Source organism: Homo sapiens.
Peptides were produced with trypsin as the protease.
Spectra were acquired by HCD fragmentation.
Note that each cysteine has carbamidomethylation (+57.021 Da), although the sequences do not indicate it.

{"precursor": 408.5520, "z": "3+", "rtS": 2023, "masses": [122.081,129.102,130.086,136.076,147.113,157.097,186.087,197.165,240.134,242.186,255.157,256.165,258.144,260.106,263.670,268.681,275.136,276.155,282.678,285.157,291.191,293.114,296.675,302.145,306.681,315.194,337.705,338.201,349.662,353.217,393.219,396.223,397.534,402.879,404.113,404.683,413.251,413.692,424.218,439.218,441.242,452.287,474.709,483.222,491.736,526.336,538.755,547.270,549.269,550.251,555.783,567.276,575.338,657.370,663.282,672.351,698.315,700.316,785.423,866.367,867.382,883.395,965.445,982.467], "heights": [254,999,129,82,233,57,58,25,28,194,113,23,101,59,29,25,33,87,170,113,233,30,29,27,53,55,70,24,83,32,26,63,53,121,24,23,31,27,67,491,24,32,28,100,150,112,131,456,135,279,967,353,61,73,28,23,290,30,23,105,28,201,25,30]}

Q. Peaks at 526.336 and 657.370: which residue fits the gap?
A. Subtraction gives 131.034, which matches the residue mass of methionine (M) (131.040).

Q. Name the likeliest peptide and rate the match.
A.
  IKVGQMQYEK (confidence 99%)

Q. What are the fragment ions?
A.
129.102: y1-H2O
130.086: y1-NH3
136.076: imm Y
147.113: y1
157.097: int(VG)
186.087: int(GQ)
242.186: b2
255.157: b5-NH3++
258.144: y2-H2O
260.106: int(QM)
263.670: b5++
275.136: y4-H2O++
276.155: y2
285.157: int(VGQ)
293.114: int(YE)
349.662: y5++
393.219: b7++
402.879: p-NH3+++
404.683: y6-H2O++
413.251: int(KVGQ)
413.692: y6++
439.218: y3
483.222: y8-NH3++
491.736: y8++
526.336: b5
547.270: y9-NH3++
549.269: y4-H2O
550.251: y4-NH3
555.783: y9++
567.276: y4
657.370: b6
698.315: y5
785.423: b7
866.367: y7-NH3
883.395: y7
965.445: y8-NH3
982.467: y8

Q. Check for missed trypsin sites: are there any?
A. 1, C-terminal to K2.

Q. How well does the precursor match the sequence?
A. The computed m/z is 408.5533; the error is therefore -3.1 ppm.

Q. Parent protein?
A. Liprin-beta-1 (PPFIBP1, Q86W92), residues 243 to 252.